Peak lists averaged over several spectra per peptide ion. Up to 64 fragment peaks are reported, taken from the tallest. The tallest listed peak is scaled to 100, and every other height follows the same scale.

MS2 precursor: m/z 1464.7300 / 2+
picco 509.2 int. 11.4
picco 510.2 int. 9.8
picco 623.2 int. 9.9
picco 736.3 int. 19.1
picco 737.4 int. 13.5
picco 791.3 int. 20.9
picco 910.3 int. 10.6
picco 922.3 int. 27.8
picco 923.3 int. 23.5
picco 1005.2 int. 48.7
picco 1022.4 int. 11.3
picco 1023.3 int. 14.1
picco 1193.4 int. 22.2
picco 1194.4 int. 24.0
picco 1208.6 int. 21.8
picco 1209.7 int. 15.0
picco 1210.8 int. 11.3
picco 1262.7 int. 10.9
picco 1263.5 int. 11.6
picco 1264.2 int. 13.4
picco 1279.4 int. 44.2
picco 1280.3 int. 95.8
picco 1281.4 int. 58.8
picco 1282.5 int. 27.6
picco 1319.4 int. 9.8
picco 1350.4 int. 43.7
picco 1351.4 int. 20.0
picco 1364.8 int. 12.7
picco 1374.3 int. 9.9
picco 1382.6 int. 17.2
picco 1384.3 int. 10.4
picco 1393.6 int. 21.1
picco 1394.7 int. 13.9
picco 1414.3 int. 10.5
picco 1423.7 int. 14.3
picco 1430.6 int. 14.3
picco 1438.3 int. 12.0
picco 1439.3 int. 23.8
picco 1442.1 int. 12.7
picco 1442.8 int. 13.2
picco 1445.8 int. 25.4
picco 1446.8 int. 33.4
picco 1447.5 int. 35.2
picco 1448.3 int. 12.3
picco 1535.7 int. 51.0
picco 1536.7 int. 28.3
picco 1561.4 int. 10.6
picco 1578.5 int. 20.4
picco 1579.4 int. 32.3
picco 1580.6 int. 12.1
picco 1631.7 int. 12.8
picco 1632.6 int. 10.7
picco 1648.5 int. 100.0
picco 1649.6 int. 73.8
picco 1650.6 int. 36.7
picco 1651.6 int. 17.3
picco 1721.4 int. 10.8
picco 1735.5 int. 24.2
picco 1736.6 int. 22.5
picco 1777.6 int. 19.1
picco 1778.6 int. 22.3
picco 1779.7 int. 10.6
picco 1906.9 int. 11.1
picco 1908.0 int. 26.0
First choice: Q[-17.0265]LALLTWTLQGAANALSGDVWNIDNNF
Assignment confidence: 0.99
Formula: C133H198N34O41
Share of listed intensity explained: 60%
Backbone bonds with an ion: 14 of 26
Annotation:
mz,ion
509.2,y4
623.2,b6
736.3,y6
791.3,b7-H2O
910.3,b8
922.3,y7
1023.3,b9
1193.4,y10
1208.6,b11
1209.7,b11 13C
1279.4,b12
1280.3,y11
1281.4,y11 13C
1350.4,b13
1351.4,b13 13C
1393.6,y12
1394.7,y12 13C
1447.5,y13-NH3 or b14-NH3
1535.7,b15
1536.7,b15 13C
1578.5,y14
1631.7,b16-NH3 or y15-H2O
1648.5,b16
1649.6,y15
1650.6,y15 13C
1777.6,y17
1778.6,y17 13C
1908.0,b19

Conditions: Sample origin: Rattus norvegicus. MS2 fragmentation method: CID. Low-resolution MS/MS; allow 0.5 m/z on fragment masses.